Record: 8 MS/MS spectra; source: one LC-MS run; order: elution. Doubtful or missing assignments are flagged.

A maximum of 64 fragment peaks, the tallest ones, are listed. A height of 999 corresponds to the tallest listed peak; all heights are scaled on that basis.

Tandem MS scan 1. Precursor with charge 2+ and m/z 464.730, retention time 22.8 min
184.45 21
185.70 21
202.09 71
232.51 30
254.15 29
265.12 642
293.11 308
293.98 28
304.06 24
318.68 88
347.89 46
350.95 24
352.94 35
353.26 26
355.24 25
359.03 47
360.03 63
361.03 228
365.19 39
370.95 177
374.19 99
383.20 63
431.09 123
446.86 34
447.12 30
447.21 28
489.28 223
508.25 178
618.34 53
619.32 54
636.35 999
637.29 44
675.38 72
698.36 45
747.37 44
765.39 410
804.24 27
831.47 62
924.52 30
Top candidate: unknown

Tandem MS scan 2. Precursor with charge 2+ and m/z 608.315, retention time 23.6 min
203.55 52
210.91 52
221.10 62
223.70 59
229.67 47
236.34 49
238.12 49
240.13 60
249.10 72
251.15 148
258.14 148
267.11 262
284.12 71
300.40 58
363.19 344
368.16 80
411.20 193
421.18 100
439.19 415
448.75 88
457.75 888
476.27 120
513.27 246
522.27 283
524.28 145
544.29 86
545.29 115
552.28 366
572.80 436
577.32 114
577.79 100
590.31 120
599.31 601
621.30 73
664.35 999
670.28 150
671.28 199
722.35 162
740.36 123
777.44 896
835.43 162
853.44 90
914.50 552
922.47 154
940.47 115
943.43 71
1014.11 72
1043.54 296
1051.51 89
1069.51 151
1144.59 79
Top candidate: none found

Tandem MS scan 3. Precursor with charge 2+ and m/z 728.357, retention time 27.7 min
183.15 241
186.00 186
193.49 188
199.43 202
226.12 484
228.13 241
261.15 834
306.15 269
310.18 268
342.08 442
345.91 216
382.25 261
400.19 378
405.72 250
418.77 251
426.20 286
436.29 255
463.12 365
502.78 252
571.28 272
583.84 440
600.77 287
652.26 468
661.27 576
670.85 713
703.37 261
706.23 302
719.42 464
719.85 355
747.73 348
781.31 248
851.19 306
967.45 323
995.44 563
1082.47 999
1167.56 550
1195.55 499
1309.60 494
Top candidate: DGSYRDSTISLNK
Chance of being right: 95%
Share of listed intensity explained: 39%
Bonds covered: 6 of 12
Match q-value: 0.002
Order not shown by the fragments: G2-S7, T8-I9
Peak labels: 261.15 -> y2, 670.85 -> y12(2+), 719.85 -> prec-NH3(2+), 781.31 -> b7, 967.45 -> a9, 995.44 -> b9, 1082.47 -> b10, 1167.56 -> a11, 1195.55 -> b11, 1309.60 -> b12

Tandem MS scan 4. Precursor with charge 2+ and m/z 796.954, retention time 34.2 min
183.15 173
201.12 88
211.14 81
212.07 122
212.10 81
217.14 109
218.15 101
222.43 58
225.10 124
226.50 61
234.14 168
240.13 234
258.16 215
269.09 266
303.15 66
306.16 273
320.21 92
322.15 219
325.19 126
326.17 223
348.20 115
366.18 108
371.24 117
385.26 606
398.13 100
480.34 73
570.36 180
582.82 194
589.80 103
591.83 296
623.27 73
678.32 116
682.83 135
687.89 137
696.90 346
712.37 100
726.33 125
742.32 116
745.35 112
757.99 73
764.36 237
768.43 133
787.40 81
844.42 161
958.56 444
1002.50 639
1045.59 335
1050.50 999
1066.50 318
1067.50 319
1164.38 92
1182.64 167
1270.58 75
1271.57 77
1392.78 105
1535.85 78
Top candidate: SIPLHSPVSVTGTVAK
Chance of being right: 85%
Share of listed intensity explained: 22%
Bonds covered: 5 of 15
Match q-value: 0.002
Order not shown by the fragments: S1-I2, P3-L4, P7-V14, A15-K16
Peak labels: 201.12 -> b2, 218.15 -> y2, 348.20 -> int. PLH, 582.82 -> y12-H2O(2+), 591.83 -> y12(2+), 687.89 -> y14-H2O(2+), 696.90 -> y14(2+), 958.56 -> y10, 1045.59 -> y11, 1182.64 -> y12, 1392.78 -> y14

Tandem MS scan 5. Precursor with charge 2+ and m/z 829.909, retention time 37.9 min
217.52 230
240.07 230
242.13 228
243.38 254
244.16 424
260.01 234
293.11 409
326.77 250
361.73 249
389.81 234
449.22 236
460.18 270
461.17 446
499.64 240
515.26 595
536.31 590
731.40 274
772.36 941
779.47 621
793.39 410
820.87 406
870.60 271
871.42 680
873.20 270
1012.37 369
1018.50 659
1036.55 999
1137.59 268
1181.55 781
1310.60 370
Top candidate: GAETYTPC(+57.02)PPLIDPK
Chance of being right: 90%
Share of listed intensity explained: 19%
Bonds covered: 4 of 14
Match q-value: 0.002
Order not shown by the fragments: G1-Y5, P7-C8, P9-D13, P14-K15
Peak labels: 244.16 -> y2, 779.47 -> y7, 1036.55 -> y9, 1137.59 -> y10
Likely also present: QGYEYFVQEPNER/2 at m/z 829.88, with 515.26 -> y4, 772.36 -> y6, 871.42 -> y7, 1018.50 -> y8, 1181.55 -> y9, 1310.60 -> y10

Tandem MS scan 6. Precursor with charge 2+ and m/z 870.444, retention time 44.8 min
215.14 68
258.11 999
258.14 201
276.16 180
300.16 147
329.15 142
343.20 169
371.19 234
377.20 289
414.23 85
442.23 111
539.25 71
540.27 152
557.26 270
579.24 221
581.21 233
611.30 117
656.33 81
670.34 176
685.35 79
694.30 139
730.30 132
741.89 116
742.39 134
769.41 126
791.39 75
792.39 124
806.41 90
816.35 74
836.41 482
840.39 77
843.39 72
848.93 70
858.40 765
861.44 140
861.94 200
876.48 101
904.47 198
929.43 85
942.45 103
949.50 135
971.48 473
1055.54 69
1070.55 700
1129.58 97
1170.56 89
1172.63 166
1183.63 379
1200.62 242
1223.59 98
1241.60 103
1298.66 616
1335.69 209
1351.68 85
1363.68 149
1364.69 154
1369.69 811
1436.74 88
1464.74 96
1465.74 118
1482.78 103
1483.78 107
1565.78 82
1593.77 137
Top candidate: not identified

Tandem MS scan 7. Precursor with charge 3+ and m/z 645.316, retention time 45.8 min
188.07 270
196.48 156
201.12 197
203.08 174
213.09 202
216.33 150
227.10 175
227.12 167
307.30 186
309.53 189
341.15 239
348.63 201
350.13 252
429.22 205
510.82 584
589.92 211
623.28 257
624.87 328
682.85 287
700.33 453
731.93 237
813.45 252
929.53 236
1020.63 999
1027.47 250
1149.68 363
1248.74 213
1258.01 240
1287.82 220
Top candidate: unassigned

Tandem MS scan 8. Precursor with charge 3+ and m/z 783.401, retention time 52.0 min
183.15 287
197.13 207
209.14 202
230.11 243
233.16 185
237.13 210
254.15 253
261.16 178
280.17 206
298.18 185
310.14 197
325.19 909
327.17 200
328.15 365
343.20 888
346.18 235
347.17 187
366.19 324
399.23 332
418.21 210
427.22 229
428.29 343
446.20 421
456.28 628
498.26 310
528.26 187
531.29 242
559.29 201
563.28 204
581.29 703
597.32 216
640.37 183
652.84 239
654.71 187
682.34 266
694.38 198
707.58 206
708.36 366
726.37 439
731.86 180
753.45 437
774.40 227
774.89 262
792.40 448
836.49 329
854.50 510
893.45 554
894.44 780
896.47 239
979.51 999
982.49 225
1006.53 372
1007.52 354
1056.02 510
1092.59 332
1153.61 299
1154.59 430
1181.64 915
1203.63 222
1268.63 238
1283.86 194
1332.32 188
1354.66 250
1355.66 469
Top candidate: not identified

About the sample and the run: This one is from Thermochaetoides thermophila. Sample conditions: material: purified mitochondrial complex I. Proteolysis was carried out with trypsin. Recorded with HCD fragmentation (instrument: Orbitrap Fusion Lumos).